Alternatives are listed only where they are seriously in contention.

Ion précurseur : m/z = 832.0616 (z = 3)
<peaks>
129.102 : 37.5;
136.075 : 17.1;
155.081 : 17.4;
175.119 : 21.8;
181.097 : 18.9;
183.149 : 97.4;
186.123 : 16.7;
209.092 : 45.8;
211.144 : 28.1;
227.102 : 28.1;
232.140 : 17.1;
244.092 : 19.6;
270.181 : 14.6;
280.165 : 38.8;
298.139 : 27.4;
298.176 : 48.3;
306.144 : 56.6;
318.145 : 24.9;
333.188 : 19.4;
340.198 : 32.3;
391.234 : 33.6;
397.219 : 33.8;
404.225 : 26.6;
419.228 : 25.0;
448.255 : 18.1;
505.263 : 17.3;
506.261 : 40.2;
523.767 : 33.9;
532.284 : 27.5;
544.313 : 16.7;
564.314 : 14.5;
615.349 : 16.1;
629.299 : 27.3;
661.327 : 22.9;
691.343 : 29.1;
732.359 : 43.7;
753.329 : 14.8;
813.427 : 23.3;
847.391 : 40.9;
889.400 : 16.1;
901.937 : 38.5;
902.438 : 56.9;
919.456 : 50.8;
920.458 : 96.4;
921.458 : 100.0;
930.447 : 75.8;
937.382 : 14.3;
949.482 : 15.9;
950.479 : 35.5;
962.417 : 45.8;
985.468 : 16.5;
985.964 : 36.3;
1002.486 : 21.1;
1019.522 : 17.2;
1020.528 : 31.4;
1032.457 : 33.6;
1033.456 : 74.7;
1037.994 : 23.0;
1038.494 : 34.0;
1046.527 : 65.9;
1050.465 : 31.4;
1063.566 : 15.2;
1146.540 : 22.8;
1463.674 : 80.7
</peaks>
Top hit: SVEMHHESIPEATPGDNVGFNVK, probability 60%
Precursor neutral mass: 2493.163 Da
Fragment annotation:
<peaks>
129.102 : 37.5 "y1-H2O+";
136.075 : 17.1 "none";
155.081 : 17.4 "none";
175.119 : 21.8 "none";
181.097 : 18.9 "none";
183.149 : 97.4 "none";
186.123 : 16.7 "none";
209.092 : 45.8 "none";
211.144 : 28.1 "none";
227.102 : 28.1 "none";
232.140 : 17.1 "none";
244.092 : 19.6 "none";
270.181 : 14.6 "none";
280.165 : 38.8 "none";
298.139 : 27.4 "b3-H2O+";
298.176 : 48.3 "none";
306.144 : 56.6 "none";
318.145 : 24.9 "none";
333.188 : 19.4 "none";
340.198 : 32.3 "none";
391.234 : 33.6 "none";
397.219 : 33.8 "none";
404.225 : 26.6 "none";
419.228 : 25.0 "none";
448.255 : 18.1 "none";
505.263 : 17.3 "none";
506.261 : 40.2 "none";
523.767 : 33.9 "y10++";
532.284 : 27.5 "none";
544.313 : 16.7 "none";
564.314 : 14.5 "y5+";
615.349 : 16.1 "none";
629.299 : 27.3 "none";
661.327 : 22.9 "none";
691.343 : 29.1 "none";
732.359 : 43.7 "none";
753.329 : 14.8 "none";
813.427 : 23.3 "none";
847.391 : 40.9 "none";
889.400 : 16.1 "none";
901.937 : 38.5 "none";
902.438 : 56.9 "none";
919.456 : 50.8 "none";
920.458 : 96.4 "none";
921.458 : 100.0 "none";
930.447 : 75.8 "none";
937.382 : 14.3 "b8+";
949.482 : 15.9 "y9+";
950.479 : 35.5 "none";
962.417 : 45.8 "none";
985.468 : 16.5 "none";
985.964 : 36.3 "none";
1002.486 : 21.1 "none";
1019.522 : 17.2 "none";
1020.528 : 31.4 "none";
1032.457 : 33.6 "b9-H2O+";
1033.456 : 74.7 "none";
1037.994 : 23.0 "none";
1038.494 : 34.0 "none";
1046.527 : 65.9 "y10+";
1050.465 : 31.4 "b9+";
1063.566 : 15.2 "none";
1146.540 : 22.8 "none";
1463.674 : 80.7 "none"
</peaks>

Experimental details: Sample details: organism: Aurantiochytrium limacinum; strain: ATCC MYA-1381. The digestion used trypsin. Fragmentation: HCD; instrument: Orbitrap Fusion Lumos.